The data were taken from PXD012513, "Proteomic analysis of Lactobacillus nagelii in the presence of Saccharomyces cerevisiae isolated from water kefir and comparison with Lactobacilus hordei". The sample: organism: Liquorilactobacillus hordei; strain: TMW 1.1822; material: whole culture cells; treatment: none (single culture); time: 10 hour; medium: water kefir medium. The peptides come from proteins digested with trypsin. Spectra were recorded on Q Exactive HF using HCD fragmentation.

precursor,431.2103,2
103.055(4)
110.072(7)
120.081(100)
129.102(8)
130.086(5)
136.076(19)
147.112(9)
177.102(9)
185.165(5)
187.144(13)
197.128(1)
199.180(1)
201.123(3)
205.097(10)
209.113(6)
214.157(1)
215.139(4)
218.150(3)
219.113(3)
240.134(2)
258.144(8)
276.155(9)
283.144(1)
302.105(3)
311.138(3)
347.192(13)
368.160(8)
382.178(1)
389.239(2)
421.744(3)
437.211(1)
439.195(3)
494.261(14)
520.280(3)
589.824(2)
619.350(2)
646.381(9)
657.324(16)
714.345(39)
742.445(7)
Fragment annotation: 147.112 (y1+ +K); 276.155 (y2+ +E); 347.192 (y3+ +A); 494.261 (y4+ +F); 657.324 (y5+ +Y); 714.345 (y6+ +G); 205.097 (b2+ +FG); 368.160 (b3+ +Y); 129.102 (y1-H2O+); 130.086 (y1-NH3+); 258.144 (y2-H2O+); 177.102 (a2+); 219.113 (FA internal); 283.144 (YF-CO internal); 311.138 (YF internal); 382.178 (YFA internal); 439.195 (GYFA internal); 120.081 (imm. F); 136.076 (imm. Y)
Call: FGYFAEK
P(correct): 99%
Alternatives: n/a
Modifications: none | Formula: C43H56N8O11 | Precursor error: -0.9 ppm | Explained intensity: 77% | Backbone bonds with an ion: 6 of 6 | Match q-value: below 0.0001 | Protein's organism: Liquorilactobacillus hordei